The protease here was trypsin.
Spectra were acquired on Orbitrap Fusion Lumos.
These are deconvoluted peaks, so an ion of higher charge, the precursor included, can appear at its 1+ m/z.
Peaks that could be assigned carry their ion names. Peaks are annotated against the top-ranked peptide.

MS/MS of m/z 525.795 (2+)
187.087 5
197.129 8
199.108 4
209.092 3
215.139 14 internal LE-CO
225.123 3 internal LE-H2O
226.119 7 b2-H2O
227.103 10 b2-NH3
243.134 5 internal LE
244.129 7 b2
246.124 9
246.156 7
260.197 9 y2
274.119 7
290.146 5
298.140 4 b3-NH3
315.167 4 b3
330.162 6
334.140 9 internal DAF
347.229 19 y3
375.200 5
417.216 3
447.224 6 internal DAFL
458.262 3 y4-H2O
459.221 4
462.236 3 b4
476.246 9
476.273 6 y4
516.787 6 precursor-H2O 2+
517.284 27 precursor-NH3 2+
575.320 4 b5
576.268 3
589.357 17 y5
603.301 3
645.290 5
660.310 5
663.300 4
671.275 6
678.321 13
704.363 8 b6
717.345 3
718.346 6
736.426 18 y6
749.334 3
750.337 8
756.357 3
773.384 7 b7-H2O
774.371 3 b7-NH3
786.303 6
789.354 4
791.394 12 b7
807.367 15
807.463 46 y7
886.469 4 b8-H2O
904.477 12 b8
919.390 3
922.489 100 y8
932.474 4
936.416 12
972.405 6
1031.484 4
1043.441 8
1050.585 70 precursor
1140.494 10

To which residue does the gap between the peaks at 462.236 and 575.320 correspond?
Gap 113.084: leucine or isoleucine (L/I), residue mass 113.084.

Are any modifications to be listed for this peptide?
No, there is none to report.

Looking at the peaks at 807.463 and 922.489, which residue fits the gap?
The residue mass of aspartate (D) is 115.027, which matches the gap of 115.026.

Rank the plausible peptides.
KDAFLESIK
Chance of being right: 0.99
Close rivals: -

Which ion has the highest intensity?
m/z 922.489: y8, the last 8 residues (DAFLESIK), charge 1+.

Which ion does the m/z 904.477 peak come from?
What appears at m/z 904.477 is b8, namely the first 8 residues (KDAFLESI), charge 1+.